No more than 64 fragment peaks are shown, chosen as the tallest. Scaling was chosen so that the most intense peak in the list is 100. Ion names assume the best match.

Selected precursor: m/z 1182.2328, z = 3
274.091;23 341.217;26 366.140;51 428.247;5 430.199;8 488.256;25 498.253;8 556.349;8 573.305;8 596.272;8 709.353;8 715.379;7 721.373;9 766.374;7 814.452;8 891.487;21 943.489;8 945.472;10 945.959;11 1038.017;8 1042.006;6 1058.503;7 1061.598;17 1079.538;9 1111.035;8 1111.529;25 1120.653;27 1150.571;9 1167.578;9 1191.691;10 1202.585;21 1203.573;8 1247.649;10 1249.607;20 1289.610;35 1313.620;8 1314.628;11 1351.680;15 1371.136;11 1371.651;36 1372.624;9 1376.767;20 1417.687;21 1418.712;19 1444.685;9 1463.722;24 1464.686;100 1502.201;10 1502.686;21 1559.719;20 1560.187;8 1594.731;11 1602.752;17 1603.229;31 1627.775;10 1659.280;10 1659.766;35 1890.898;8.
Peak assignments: 341.217 = b3+, 428.247 = b4+, 488.256 = y4+, 709.353 = y13++, 715.379 = y6+, 814.452 = y7+, 943.489 = y8+, 945.472 = y17++, 1058.503 = y9+, 1111.035 = y20++, 1167.578 = y21++, 1202.585 = y11+, 1289.610 = y12+, 1313.620 = y23++, 1371.136 = y24++, 1417.687 = y13+, 1444.685 = y25++, 1502.201 = y26++, 1602.752 = y28++, 1659.280 = y29++
Peptide: VQLSNDFDEYIM(ox)AIEQ(deam)TIKSGSDEVQVGQQR (high)
Modifications: oxidation on M12 and deamidation on Q16
Molecular formula: C150H238N40O57S
Theoretical neutral mass: 3543.6675 Da
Mass error: +2.6 ppm
Species: Homo sapiens
Order not shown by the fragments: V1-Q2, E9-Y10, M12-I14, E15-I18, G21-S22, Q26-V27, G28-R31

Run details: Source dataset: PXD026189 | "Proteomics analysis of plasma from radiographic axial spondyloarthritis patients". In terms of species, the sample is from Homo sapiens. The proteins had been digested by trypsin. The mass spectrometer used for acquisition was Q Exactive HF.